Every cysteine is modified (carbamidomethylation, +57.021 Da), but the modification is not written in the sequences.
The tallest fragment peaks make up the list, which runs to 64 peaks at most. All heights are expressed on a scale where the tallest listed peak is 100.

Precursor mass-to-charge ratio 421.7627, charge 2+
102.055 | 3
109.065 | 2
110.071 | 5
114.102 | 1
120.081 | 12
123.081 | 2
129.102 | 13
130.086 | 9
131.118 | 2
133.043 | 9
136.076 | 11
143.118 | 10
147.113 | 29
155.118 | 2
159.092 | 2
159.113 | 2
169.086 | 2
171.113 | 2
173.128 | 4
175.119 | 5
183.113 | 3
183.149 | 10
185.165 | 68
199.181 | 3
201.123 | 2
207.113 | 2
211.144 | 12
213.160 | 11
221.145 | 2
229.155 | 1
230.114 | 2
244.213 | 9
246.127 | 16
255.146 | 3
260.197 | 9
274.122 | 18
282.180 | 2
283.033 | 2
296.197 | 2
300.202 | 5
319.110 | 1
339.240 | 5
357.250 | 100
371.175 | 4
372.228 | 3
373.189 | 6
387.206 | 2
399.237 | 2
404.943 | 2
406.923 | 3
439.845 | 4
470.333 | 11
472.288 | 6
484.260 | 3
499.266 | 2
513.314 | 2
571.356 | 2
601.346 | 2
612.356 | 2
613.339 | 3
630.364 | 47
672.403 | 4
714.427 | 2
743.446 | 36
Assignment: VLCIPLK, 99%
Modifications: only the fixed ones
Chemical formula: C39H71N9O9S
Calculated mass: 841.5095 Da
Precursor error: +1.5 ppm
Intensity explained: 75%
Bond coverage: 6 of 6
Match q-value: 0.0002
Order taken from the database: none
Labelled peaks: 357.250 (y3) | 185.165 (a2) | 630.364 (y5) | 743.446 (y6) | 147.113 (y1) | 274.122 (int. LC) | 246.127 (int. LC-CO) | 129.102 (y1-H2O) | 211.144 (int. IP) | 213.160 (b2) | 470.333 (y4) | 183.149 (int. IP-CO) | 133.043 (immonium C(cam)) | 130.086 (y1-NH3) | 260.197 (y2) | 373.189 (b3) | 339.240 (y3-H2O) | 371.175 (int. CIP) | 372.228 (y6^2) | 484.260 (int. LCIP) | 613.339 (y5-NH3) | 387.206 (int. LCI)

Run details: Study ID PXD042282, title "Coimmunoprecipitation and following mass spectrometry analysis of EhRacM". The origin of the sample is Entamoeba histolytica HM-1:IMSS. Sample conditions: strain: HM-1:IMSS; material: trophozoites; genotype: HA-EhRacM overexpression; treatment: DSP crosslinking; medium: BIS medium; extract: anti-HA co-immunoprecipitation eluate. Enzyme used for proteolysis: trypsin. Acquisition was done on Orbitrap Fusion Lumos.